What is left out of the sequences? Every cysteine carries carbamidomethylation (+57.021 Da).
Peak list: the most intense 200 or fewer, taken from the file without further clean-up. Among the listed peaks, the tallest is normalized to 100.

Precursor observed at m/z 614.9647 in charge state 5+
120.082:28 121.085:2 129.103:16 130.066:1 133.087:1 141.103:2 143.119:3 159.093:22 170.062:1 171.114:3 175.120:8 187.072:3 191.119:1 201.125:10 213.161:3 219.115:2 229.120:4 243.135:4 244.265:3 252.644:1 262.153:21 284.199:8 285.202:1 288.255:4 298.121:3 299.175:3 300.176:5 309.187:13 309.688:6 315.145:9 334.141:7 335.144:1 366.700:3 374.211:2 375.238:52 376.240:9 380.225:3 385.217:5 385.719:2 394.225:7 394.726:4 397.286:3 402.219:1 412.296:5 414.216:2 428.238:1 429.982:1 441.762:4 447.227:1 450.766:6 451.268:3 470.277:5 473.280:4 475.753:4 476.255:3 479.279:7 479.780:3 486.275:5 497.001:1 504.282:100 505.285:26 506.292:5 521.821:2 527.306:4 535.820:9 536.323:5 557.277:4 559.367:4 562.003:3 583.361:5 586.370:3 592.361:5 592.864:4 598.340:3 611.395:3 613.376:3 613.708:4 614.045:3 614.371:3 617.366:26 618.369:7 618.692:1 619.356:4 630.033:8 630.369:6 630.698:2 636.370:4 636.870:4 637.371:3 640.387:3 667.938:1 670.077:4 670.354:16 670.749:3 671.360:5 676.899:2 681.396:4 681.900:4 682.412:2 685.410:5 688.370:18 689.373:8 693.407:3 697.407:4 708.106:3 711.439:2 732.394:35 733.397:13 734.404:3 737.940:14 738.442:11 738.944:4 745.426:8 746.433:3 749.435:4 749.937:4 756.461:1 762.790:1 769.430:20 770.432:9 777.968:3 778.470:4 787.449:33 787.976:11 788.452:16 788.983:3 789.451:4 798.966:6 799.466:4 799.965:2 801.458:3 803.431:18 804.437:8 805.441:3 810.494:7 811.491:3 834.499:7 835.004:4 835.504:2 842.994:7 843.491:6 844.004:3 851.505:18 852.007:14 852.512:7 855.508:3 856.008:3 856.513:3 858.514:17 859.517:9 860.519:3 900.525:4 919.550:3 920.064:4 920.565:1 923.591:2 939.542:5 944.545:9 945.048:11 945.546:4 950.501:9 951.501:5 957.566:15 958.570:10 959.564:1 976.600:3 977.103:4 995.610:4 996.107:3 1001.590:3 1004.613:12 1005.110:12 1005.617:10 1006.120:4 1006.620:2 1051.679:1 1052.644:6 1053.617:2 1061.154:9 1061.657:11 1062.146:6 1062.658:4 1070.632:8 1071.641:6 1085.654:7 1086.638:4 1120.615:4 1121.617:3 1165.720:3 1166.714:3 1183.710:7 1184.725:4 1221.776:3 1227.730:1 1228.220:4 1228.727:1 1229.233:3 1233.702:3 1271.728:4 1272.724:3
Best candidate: EGKPYLVLGLLWQVIKIGLFADIELSR
Reliability: near certain
Modified residues: none | Formula: C147H236N34O37 | Monoisotopic mass: 3069.7631 Da | Precursor mass error: +7.8 ppm | Share of listed intensity explained: 77% | Bonds covered: 22 of 26 | From protein: Plastin-2 (LCP1, P13796) | Residues whose order the peaks leave open: E1-G2, K3-L6
Assignments:
120.082,F immonium
121.085,F immonium 13C
143.119,int. LG-28
159.093,W immonium
171.114,int. LG
175.120,y1
187.072,b2
191.119,int. FA-28
201.125,int. LS
213.161,int. LV
219.115,int. FA
229.120,int. DI
243.135,int. IE
252.644,y4^2+
262.153,y2
284.199,int. LGL
285.202,int. LGL 13C
309.187,y5^2+
309.688,y5^2+ 13C
315.145,int. WQ
334.141,int. FAD
335.144,int. FAD 13C
366.700,y6^2+
374.211,int. PYL
375.238,y3
376.240,y3 13C
385.217,b7-18^2+
385.719,b7-18^2+ 13C
394.225,b7^2+
394.726,b7^2+ 13C
397.286,int. LGLL
402.219,y7^2+
412.296,int. IKIG
414.216,int. WQV
441.762,b8-18^2+
447.227,int. LFAD
450.766,b8^2+
451.268,b8^2+ 13C
470.277,b9-18^2+
473.280,int. PYLV
475.753,y8^2+
476.255,y8^2+ 13C
479.279,b9^2+
479.780,b9^2+ 13C
486.275,y4-18
504.282,y4
505.285,y4 13C
506.292,y4 13C2
527.306,b10-17^2+
535.820,b10^2+
536.323,b10^2+ 13C
557.277,b5-18
583.361,b11-18^2+
592.361,b11^2+
592.864,b11^2+ 13C
617.366,y5
618.369,y5 13C
630.033,y16^3+
630.369,y16^3+ 13C
630.698,y16^3+ 13C2
670.077,b18^3+
670.354,b6-18
671.360,b6-18 13C
681.396,y12^2+
681.900,y12^2+ 13C
685.410,b12^2+
688.370,b6
689.373,b6 13C
732.394,y6
733.397,y6 13C
734.404,y6 13C2
737.940,y13^2+
738.442,y13^2+ 13C
738.944,y13^2+ 13C2
749.435,b13^2+
749.937,b13^2+ 13C
769.430,b7-18
770.432,b7-18 13C
778.470,y14-18^2+
787.449,b7
788.452,b7 13C
789.451,b7 13C2
798.966,b14^2+
799.466,b14^2+ 13C
799.965,b14^2+ 13C2
803.431,y7
804.437,y7 13C
805.441,y7 13C2
842.994,y15-17^2+
843.491,y15-17^2+ 13C
851.505,y15^2+
852.007,y15^2+ 13C
852.512,y15^2+ 13C2
855.508,b15^2+
856.008,b15^2+ 13C
856.513,b15^2+ 13C2
900.525,b8
919.550,b16^2+
939.542,b9-18
944.545,y16^2+
945.048,y16^2+ 13C
945.546,y16^2+ 13C2
950.501,y8
951.501,y8 13C
995.610,b18-18^2+
996.107,b18-18^2+ 13C
1004.613,b18^2+
1005.110,b18^2+ 13C
1005.617,b18^2+ 13C2
1006.120,b18^2+ 13C3
1052.644,b19-17^2+
1061.154,b19^2+
1061.657,b19^2+ 13C
1070.632,b10
1071.641,b10 13C
1120.615,y10
1121.617,y10 13C
1183.710,b11
1227.730,b22^2+
1233.702,y11

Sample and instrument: The sample analysed here came from Homo sapiens. For digestion, trypsin was used. Fragmentation used: HCD.